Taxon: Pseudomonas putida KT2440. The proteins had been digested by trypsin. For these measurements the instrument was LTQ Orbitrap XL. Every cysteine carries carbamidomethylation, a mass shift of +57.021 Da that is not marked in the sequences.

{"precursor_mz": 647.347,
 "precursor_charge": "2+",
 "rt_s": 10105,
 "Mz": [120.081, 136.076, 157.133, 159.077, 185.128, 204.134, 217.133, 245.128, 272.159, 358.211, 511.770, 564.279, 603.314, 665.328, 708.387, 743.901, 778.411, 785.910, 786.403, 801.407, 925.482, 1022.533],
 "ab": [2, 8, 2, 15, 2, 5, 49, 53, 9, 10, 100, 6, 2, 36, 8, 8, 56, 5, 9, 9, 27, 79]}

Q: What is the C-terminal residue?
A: Lysine, symbol K.

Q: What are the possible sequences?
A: TGIPFITTQMGK (confidence 0.99)

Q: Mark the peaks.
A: 120.081 immonium F, 159.077 b2, 204.134 y2, 217.133 PF-CO internal, 245.128 PF internal, 272.159 b3, 358.211 IPF internal, 511.770 y9²⁺, 564.279 y5, 665.328 y6, 778.411 y7, 925.482 y8, 1022.533 y9

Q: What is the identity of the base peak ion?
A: What appears at m/z 511.770 is y9²⁺, namely the last 9 residues (PFITTQMGK), charge 2+.

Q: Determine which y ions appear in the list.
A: y2, y5, y6, y7, y8 and y9.